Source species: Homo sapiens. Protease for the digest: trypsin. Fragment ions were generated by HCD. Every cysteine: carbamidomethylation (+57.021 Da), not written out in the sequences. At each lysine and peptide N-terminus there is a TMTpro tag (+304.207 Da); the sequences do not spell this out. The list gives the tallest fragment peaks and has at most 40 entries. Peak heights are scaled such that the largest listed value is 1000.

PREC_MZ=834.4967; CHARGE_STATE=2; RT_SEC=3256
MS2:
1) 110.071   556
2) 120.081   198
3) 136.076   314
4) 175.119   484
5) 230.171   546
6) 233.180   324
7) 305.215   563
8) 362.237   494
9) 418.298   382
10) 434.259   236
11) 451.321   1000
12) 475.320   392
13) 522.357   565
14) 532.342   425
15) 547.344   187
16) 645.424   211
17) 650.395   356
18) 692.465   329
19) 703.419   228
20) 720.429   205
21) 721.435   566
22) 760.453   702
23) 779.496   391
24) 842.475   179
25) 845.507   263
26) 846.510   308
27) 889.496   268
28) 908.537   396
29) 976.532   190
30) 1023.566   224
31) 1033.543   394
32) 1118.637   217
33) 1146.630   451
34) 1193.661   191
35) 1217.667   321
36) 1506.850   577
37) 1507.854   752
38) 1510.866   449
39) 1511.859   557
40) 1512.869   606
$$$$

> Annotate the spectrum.
305.215 (intact tag), 362.237 (b1), 451.321 (y1), 475.320 (b2), 522.357 (y2), 532.342 (b3), 645.424 (b4), 692.465 (y4), 760.453 (b5), 779.496 (y5), 889.496 (b6), 908.537 (y6), 976.532 (b7), 1023.566 (y7), 1033.543 (b8), 1118.637 (y8-H2O), 1146.630 (b9), 1193.661 (y9), 1217.667 (b10)

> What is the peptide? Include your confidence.
GLGLDESGLAK (prob. 0.99)

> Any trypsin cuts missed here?
Missed cleavages: none.

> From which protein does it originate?
RuvB-like 1 (RUVBL1, Q9Y265), residues 23 to 33.